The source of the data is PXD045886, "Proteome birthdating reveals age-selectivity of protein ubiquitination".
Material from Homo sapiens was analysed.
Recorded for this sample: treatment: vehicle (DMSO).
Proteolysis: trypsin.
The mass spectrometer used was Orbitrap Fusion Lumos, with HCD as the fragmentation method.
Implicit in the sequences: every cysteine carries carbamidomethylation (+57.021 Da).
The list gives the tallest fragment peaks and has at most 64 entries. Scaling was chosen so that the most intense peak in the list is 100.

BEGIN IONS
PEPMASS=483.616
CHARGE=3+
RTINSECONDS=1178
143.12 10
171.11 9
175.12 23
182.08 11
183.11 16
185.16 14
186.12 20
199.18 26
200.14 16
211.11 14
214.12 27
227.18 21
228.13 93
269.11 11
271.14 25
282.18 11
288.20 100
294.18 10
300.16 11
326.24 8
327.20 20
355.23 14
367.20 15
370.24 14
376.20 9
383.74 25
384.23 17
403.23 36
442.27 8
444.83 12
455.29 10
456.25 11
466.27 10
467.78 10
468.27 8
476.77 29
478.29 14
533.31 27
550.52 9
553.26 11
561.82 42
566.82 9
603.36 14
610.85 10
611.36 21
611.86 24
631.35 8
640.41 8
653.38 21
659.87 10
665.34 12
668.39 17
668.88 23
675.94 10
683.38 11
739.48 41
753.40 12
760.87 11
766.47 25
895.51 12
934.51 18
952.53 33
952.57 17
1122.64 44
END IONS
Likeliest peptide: unidentified